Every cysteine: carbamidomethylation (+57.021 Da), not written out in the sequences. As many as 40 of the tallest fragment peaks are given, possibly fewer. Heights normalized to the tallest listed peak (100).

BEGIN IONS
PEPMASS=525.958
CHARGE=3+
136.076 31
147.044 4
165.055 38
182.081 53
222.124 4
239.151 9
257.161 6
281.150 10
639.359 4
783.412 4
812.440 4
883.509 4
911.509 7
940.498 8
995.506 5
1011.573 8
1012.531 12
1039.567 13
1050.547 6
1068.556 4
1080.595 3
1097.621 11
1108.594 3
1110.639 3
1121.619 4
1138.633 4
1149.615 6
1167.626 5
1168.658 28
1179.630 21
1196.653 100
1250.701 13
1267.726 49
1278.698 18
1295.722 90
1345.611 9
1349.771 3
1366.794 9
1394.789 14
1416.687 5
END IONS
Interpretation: KQQKDNNRIAVVY
Confidence in the match: 90%
Not ruled out: none found
Modified residues: none; Elemental formula: C68H114N22O21; Theoretical neutral mass: 1574.8529 Da; Explained intensity: 73%; Bonds covered: 5 of 12; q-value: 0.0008; Source protein: 2-oxoisovalerate dehydrogenase subunit alpha, mitochondrial (bckd-1A, O45924); Position in protein: 207-219; Neutral mass: 1574.852 Da; Order taken from the database: K1-Q2, Q3-R8, I9-A10
Assignments:
imm. Y 136.076
y1 182.081
b2-H2O 239.151
b2 257.161
y2 281.150
b11-H2O²⁺ 639.359
b8-NH3 995.506
b8 1012.531
b9-NH3 1108.594
a10 1168.658
b10-NH3 1179.630
b10 1196.653
a11 1267.726
b11-NH3 1278.698
b11 1295.722
a12 1366.794
b12 1394.789

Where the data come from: In terms of species, the sample is from Caenorhabditis elegans. Recorded for this sample: strain: syp-4::ha(ie29); gfp::cosa-1(meIs8); genotype: HA-tagged SYP-4, GFP-tagged COSA-1; material: meiotic nuclei from germline; time: young adult (48 hours after L1); medium: peptone-enriched nematode growth medium with E. coli OP50; treatment: bait: anti-HA antibody (SYP-4::HA); extract: anti-HA immunoprecipitation, in-gel digestion. Digestion protease: chymotrypsin.